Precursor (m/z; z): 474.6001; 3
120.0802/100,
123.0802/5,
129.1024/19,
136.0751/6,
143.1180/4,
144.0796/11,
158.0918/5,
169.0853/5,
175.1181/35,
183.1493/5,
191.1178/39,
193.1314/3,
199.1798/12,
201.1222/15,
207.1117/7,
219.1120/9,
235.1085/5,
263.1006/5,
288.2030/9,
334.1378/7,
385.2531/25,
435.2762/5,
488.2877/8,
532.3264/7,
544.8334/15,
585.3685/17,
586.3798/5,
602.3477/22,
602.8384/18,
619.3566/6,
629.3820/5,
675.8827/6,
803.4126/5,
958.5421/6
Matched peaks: imm(F) (120.0802) | a2 (191.1178) | y1 (175.1181) | y10^2+ (602.3477) | y5 (585.3685) | y9^2+ (544.8334) | internal LS (201.1222) | y2 (288.2030) | b2 (219.1120) | y8^2+ (488.2877) | b3 (334.1378) | internal SF-CO (207.1117) | y11^2+ (675.8827) | y8-NH3 (958.5421) | y1-NH3 (158.0918) | internal SF (235.1085) | internal FD (263.1006)
Candidate sequences:
- AFDLSFRPTVLR (very high)
Molecular formula: C66H104N18O17
Monoisotopic mass: 1420.7827 Da
Error: -3.0 ppm
Matched intensity: 68%
Backbone bonds with an ion: 7 of 11
Measured neutral mass: 1420.778 Da
Order taken from the database: S5-R7, P8-V10

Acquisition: The sample analysed here came from Rattus norvegicus. The enzyme used for digestion was trypsin. Acquisition was done on Q Exactive.